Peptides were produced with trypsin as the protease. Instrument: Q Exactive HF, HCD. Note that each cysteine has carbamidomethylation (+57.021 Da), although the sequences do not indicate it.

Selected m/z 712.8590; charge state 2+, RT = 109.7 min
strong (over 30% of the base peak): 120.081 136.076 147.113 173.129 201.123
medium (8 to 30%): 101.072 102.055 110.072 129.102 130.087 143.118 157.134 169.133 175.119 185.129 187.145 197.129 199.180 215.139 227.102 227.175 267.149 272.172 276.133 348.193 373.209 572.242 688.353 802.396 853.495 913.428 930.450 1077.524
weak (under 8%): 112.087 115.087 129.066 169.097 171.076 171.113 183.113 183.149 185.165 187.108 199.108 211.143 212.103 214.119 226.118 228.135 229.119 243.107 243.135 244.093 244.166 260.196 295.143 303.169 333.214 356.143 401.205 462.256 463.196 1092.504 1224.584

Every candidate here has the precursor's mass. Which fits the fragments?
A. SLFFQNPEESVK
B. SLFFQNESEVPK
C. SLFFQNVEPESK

A, which is SLFFQNPEESVK.

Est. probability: 0.99
Labelled peaks:
ion	m/z
immonium F	120.081
a(2)	173.129
b(2)	201.123
y(1)	147.113
y(6)	688.353
y(1)-H2O	129.102
y(1)-NH3	130.087
y(7)	802.396
int FF-CO	267.149
immonium Q	101.072
b(3)	348.193
int PE	227.102
y(9)	1077.524
y(8)-NH3	913.428
immonium E	102.055
y(8)	930.450
int FQ	276.133
int SV-H2O	169.097
y(4)	462.256
int PE-CO	199.108
int FF	295.143
b(9)	1092.504
b(2)-H2O	183.113
int NP	212.103
y(3)	333.214
int SV	187.108
int QN	243.107
y(10)	1224.584